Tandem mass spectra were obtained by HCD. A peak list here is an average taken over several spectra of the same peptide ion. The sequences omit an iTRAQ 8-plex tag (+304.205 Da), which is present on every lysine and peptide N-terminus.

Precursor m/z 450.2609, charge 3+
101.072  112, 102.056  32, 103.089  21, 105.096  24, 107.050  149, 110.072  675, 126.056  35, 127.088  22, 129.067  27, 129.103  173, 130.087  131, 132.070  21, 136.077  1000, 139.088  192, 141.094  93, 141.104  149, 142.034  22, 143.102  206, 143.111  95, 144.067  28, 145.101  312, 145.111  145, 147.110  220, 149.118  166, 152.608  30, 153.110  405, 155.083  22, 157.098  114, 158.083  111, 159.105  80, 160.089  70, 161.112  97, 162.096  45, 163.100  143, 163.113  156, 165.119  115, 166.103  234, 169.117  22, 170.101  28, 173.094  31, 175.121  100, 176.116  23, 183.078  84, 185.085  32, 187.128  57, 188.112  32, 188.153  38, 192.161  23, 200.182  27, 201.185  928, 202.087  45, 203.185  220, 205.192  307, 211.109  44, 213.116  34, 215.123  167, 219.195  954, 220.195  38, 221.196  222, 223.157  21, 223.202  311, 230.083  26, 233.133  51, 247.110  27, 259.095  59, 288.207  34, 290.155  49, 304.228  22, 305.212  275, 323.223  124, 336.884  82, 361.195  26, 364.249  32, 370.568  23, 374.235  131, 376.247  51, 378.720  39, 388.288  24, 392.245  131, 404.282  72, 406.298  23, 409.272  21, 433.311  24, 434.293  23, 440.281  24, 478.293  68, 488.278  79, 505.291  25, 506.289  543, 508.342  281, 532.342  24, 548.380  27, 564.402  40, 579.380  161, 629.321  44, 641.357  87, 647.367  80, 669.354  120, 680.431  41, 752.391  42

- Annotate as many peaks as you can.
  m/z 136.077: imm. Y
m/z 506.289: b2+
m/z 508.342: y2+
m/z 305.212: tag ion
m/z 579.380: y3+
m/z 392.245: b1+
m/z 669.354: b3+
m/z 641.357: a3+
m/z 488.278: b2-H2O+
m/z 478.293: a2+
m/z 752.391: b4-H2O+
m/z 680.431: y4+
m/z 364.249: a1+
m/z 433.311: y1-H2O+
m/z 434.293: y1-NH3+

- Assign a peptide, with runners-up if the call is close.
  SNYTAGK
Est. probability: 99%

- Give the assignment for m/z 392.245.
  Peak m/z 392.245 -> b1+: the first residue (S), charge 1+.

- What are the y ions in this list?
  y2, y3 and y4.

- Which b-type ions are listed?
  b1, b2 and b3.